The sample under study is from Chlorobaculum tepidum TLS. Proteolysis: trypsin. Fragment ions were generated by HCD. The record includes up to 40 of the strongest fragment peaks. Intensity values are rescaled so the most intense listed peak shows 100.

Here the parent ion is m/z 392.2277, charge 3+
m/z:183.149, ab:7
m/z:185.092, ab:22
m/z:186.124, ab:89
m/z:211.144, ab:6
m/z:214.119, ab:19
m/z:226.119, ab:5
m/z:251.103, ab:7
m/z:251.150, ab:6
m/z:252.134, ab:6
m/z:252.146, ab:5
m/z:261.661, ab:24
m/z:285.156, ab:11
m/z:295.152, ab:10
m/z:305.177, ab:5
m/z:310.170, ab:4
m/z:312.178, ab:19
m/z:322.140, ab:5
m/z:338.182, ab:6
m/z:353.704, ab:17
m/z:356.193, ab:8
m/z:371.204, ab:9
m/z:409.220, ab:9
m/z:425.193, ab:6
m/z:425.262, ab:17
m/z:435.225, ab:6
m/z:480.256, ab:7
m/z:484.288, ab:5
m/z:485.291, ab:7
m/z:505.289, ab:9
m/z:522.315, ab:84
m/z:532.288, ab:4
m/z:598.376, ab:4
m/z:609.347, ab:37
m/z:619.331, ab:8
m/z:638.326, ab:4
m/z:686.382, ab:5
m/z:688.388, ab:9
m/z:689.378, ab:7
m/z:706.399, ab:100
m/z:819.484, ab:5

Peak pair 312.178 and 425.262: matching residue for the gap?
The step is 113.084; leucine or isoleucine (L/I) has residue mass 113.084 and matches it.

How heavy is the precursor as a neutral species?
Taking the proton mass 1.00728 off the m/z and then multiplying by 3 gives 1173.661 Da.

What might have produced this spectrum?
NVAALPSPLHR
Assignment confidence: very strong
Also possible: nothing close

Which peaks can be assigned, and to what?
706.399: y6; 186.124: a2; 522.315: y4; 609.347: y5; 261.661: y4^2; 185.092: int(PS); 312.178: y2; 214.119: b2; 425.262: y3; 353.704: y6^2; 285.156: b3; 295.152: y2-NH3; 688.388: y6-H2O; 505.289: y4-NH3; 356.193: b4; 183.149: int(LP-CO); 689.378: y6-NH3; 211.144: int(LP); 251.150: int(LH); 338.182: b4-H2O; 305.177: y5^2; 819.484: y7; 532.288: int(PSPLH)

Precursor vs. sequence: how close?
-0.5 ppm, based on a calculated m/z of 392.2279.